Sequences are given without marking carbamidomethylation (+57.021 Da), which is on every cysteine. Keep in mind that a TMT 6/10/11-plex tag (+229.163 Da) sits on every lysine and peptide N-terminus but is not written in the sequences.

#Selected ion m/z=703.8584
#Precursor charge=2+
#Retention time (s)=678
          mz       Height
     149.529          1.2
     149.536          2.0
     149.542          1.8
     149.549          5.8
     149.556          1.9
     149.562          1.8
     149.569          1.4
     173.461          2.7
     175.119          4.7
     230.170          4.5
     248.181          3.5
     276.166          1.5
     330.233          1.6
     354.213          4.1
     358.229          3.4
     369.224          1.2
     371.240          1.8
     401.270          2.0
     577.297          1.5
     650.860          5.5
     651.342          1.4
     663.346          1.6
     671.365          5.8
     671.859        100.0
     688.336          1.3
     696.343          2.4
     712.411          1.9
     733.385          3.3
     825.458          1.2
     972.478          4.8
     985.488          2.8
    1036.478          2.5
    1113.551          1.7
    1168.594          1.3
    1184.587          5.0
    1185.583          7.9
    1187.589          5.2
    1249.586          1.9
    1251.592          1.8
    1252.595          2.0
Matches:
1. QCSM[Oxidation]VGQPVR [fairly confident]
Modified residues: oxidation on M4 | Matched intensity: 64% | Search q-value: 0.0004 | Protein match: Mucin-6 (MUC6, Q6W4X9) | Taxon: Homo sapiens | Observed mass: 1405.702 Da | Residues whose order the peaks leave open: C2-Q7, P8-V9
What each peak is: prec-CH4SO++ = 671.859; b7-CH4SO = 972.478; y1 = 175.119; tag ion = 230.170; y3-NH3 = 354.213; b1 = 358.229; y9-CH4SO = 985.488; b7 = 1036.478; y3 = 371.240; a1 = 330.233; a3 = 577.297; b9-CH4SO = 1168.594; y8-CH4SO = 825.458

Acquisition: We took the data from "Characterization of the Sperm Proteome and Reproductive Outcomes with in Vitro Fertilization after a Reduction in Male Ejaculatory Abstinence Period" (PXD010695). The sample comes from Homo sapiens. The sample: material: sperm from semen; clinical group: normal. The protease here was trypsin. Instrument: Orbitrap Fusion (fragmentation by HCD).